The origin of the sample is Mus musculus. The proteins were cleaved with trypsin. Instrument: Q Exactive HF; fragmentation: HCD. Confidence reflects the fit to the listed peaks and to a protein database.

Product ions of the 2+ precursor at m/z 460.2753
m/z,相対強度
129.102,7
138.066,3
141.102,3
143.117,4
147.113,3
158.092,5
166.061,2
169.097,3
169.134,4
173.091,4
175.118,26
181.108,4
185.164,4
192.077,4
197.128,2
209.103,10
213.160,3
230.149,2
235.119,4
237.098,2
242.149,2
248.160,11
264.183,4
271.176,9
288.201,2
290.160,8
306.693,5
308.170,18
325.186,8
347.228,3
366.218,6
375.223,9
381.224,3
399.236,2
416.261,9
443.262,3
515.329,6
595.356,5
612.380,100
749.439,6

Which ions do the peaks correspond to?
143.117: a2 | 158.092: y1-17 | 169.134: internal PV-28 | 175.118: y1 | 181.108: internal AH-28 | 197.128: internal PV | 209.103: internal AH | 235.119: internal HP | 242.149: internal QL | 271.176: y2-17 | 288.201: y2 | 290.160: b3-18 | 306.693: y5^2 | 308.170: b3 | 325.186: internal PVQ | 375.223: y6^2 | 399.236: y3-17 | 416.261: y3 | 515.329: y4 | 595.356: y5-17 | 612.380: y5 | 749.439: y6

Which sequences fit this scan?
{"VAHPVQLR": 0.99}

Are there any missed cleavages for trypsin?
No site was missed.

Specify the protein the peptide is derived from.
Kinesin-like protein KIF1B (Kif1b, Q60575), residues 612 to 619.

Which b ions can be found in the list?
b3.

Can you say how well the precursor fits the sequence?
Using the theoretical m/z of 460.2772, one obtains an error of -4.2 ppm.